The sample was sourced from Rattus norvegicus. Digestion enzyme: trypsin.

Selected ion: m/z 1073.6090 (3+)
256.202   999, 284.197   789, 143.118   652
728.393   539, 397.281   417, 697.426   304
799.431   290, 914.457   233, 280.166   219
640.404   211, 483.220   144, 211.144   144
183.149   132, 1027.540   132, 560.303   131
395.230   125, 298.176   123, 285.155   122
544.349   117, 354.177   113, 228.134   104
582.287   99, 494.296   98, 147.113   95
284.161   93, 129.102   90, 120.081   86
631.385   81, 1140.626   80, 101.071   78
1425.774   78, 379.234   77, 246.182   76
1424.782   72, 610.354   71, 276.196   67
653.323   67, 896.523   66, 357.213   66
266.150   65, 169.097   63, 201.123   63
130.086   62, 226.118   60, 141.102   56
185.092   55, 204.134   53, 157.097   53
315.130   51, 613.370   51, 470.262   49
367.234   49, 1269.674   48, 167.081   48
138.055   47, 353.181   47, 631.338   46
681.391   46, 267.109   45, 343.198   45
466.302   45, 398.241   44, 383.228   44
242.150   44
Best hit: (+57.02)-LLLFSPSVVNLGTPLSVGVQLLDAPAGQEVK
P(correct): 40%
Observed mass: 3217.805 Da
Fragment annotation: 147.113 is y1; 246.182 is y2; 560.303 is y5; 631.338 is y6; 728.393 is y7; 799.431 is y8; 914.457 is y9; 1027.540 is y10; 1140.626 is y11; 1424.782 is y14; 284.197 is b2; 397.281 is b3; 544.349 is b4; 631.385 is b5; 129.102 is y1-H2O; 130.086 is y1-NH3; 357.213 is y3-H2O; 613.370 is b5-H2O; 896.523 is b8-H2O; 143.118 is a1; 256.202 is a2; 141.102 is int(AP-CO); 157.097 is int(VG); 167.081 is int(SP-H2O); 169.097 is int(AP); 183.149 is int(PL-CO); 185.092 is int(SP); 201.123 is int(LS); 211.144 is int(PL); 226.118 is int(PAG); 228.134 is int(NL); 242.150 is int(QL); 266.150 is int(PSV-H2O); 280.166 is int(PLS-H2O); 284.161 is int(PSV); 285.155 is int(NLG); 298.176 is int(PLS); 315.130 is int(GQE); 343.198 is int(SVGV); 354.177 is int(PAGQ); 383.228 is int(PSVV); 398.241 is int(GVQL); 470.262 is int(QLLD); 483.220 is int(PAGQE); 582.287 is int(PAGQEV); 610.354 is int(PSVVNL); 101.071 is immonium Q; 120.081 is immonium F; 1425.774 is y14 13C